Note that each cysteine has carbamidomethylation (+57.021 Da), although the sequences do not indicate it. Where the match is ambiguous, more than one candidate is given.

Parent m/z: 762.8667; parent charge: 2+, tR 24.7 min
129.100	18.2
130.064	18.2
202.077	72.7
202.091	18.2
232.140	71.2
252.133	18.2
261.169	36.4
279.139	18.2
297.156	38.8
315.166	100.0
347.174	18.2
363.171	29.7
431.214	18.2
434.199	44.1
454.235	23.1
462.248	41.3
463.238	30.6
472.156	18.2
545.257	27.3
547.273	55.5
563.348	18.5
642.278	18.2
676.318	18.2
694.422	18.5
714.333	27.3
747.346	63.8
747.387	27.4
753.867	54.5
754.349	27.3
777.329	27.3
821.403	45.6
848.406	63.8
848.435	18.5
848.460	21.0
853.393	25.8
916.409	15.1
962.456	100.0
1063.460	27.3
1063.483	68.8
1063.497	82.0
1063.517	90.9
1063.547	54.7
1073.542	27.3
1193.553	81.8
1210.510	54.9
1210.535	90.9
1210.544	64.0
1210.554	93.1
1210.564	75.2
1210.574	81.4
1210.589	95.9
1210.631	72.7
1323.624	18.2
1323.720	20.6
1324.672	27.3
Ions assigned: 232.140 is y(2); 297.156 is b(3)-H2O; 315.166 is b(3); 347.174 is y(3); 434.199 is y(4); 547.273 is y(5); 676.318 is y(6); 753.867 is prec-H2O(2+); 754.349 is prec-NH3(2+); 848.406 is y(8); 962.456 is y(9); 1063.497 is y(10); 1073.542 is b(10)-H2O; 1193.553 is y(11)-NH3; 1210.574 is y(11)
Ranking: {"NSIFTNTAELSDGR": 0.99}
Formula: C63H101N19O25; Theoretical neutral mass: 1523.7216 Da

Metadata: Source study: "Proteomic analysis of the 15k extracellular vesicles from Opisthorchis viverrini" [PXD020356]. Species of origin: Opisthorchis viverrini. Experimental condition: material: extracellular vesicles pelleting at 15,000 g (microvesicles); extract: EV cargo (luminal) proteins. Proteins were proteolysed with trypsin. The mass spectrometer used for acquisition was TripleTOF 6600.